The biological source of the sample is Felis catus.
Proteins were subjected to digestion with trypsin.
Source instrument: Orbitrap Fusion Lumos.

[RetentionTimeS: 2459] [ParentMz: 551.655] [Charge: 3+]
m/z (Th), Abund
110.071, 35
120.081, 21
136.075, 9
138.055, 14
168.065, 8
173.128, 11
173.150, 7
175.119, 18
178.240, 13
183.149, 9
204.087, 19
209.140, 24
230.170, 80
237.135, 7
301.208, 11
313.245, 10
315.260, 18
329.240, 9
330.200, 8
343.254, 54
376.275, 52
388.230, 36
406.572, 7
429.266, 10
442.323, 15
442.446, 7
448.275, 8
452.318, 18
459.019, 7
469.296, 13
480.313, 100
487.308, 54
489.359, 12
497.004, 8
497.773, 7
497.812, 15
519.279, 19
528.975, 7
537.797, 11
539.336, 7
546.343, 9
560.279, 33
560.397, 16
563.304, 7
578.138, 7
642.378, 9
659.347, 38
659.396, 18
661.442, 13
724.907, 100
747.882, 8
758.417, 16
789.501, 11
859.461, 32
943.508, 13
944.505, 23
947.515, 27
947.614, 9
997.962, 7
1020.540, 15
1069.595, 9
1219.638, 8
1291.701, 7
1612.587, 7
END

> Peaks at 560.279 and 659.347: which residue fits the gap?
A gap of 99.068 fits valine (V), residue mass 99.068.

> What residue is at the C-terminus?
R = arginine.

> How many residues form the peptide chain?
Residues: 14.

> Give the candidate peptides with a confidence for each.
  EK[+229.1629]PPITVVGDVGGR (confidence 0.99)

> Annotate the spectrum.
* 175.119 = y1
* 230.170 = tag ion
* 388.230 = y4
* 448.275 = b6++
* 469.296 = b2-H2O
* 487.308 = b2
* 497.812 = b7++
* 560.279 = y6
* 659.347 = y7
* 758.417 = y8
* 859.461 = y9
* 1069.595 = y11

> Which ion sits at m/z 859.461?
m/z 859.461 is labelled y9, which refers to the last 9 residues (TVVGDVGGR), charge 1+.

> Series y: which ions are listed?
y1, y4, y6, y7, y8, y9 and y11.

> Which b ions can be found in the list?
b2, b6 and b7.

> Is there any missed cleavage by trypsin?
Count: 0.